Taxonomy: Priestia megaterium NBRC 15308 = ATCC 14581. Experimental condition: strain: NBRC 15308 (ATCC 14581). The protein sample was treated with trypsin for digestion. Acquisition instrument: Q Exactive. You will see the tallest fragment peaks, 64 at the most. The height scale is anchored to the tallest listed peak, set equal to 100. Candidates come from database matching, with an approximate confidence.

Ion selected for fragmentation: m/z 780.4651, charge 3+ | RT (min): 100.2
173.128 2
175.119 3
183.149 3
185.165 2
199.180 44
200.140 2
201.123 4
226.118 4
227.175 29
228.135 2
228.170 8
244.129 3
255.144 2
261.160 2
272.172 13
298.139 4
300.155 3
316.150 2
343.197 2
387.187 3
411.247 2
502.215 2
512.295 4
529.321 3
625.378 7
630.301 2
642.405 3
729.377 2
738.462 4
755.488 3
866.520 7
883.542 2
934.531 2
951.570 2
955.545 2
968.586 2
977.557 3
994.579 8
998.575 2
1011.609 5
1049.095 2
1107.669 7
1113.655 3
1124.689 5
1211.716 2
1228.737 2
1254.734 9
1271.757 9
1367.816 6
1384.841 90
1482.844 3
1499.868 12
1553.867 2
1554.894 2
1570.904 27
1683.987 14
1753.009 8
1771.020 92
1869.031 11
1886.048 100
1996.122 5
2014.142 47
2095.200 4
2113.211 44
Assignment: IIVKDSIADIFLQQILTRPR, very high
Theoretical neutral mass: 2338.3737 Da | Precursor mass error: -0.1 ppm | Matched intensity: 95% | Bonds covered: 18 of 19 | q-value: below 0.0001 | Organism: Priestia megaterium | Order not fixed by the main ion series: T17-R18
Ions assigned: y16 1886.05, y15 1771.02, y11 1384.84, y17 2014.14, a2 199.18, y18 2113.21, b2 227.18, y13 1570.90, y14 1683.99, y2 272.17, y12 1499.87, y16-NH3 1869.03, y10-NH3 1254.73, y10 1271.76, int VK 228.17, y8-NH3 994.58, y15-H2O 1753.01, y9-NH3 1107.67, y5-NH3 625.38, y7-NH3 866.52, y11-NH3 1367.82, y9 1124.69, y8 1011.61, y17-H2O 1996.12, y6-NH3 738.46, y4-NH3 512.30, int DSI-H2O 298.14, int SI 201.12, y18-H2O 2095.20, int KD 244.13, y1 175.12, y5 642.41, y19++ 1113.66, y6 755.49, int IAD 300.16, y12-NH3 1482.84, int DSIA 387.19, y4 529.32, y16-H2O++ 934.53, int VKD 343.20, y3-NH3 411.25, y2-NH3 255.14, int SI-CO 173.13, y7 883.54, int IF 261.16, b9 955.55, int DSI 316.15, y13-NH3 1553.87, y17-H2O++ 998.58